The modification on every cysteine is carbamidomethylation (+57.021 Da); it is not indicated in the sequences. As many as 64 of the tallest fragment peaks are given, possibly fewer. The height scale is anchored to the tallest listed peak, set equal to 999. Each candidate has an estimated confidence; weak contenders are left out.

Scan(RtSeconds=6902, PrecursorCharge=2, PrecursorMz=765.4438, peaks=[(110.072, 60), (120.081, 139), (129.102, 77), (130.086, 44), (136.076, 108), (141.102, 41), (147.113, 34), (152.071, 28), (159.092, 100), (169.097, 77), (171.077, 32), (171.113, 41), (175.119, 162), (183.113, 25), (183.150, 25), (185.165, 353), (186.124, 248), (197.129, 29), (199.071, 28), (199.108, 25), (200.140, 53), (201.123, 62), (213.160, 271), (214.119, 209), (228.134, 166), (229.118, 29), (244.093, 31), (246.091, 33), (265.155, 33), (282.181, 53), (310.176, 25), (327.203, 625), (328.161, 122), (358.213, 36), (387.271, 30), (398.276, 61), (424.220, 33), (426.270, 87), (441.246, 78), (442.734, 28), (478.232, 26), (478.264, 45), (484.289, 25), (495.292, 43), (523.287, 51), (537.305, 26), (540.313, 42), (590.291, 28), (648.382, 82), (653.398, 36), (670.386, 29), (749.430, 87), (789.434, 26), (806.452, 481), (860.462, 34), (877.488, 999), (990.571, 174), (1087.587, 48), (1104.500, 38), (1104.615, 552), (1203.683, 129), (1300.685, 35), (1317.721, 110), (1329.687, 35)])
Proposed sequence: VINVNIAGTFNVIR (0.99)
Modified residues: none
Chemical formula: C69H116N20O19
Calculated mass: 1528.8726 Da
Intensity explained: 79%
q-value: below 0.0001
Neutral mass: 1528.873 Da
Residues the ladder does not order: V1-I2, F10-N11, V12-I13
Assigned peaks: 120.081 (imm F), 175.119 (y1), 185.165 (a2), 186.124 (int(NV-CO)), 200.140 (int(IN-CO)), 213.160 (b2), 214.119 (int(NV)), 228.134 (int(IN)), 310.176 (b3-NH3), 327.203 (b3), 328.161 (int(NVN)), 387.271 (y3), 398.276 (a4), 426.270 (b4), 441.246 (int(INVN)), 484.289 (y4-NH3), 523.287 (b5-NH3), 540.313 (b5), 648.382 (y5), 653.398 (b6), 749.430 (y6), 806.452 (y7), 860.462 (y8-NH3), 877.488 (y8), 990.571 (y9), 1087.587 (y10-NH3), 1104.615 (y10), 1203.683 (y11), 1317.721 (y12)

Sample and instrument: Source organism: Dicentrarchus labrax. The sample: material: liver; time: 85 days of feeding. Proteins were subjected to digestion with trypsin. Instrument for these spectra: Q Exactive.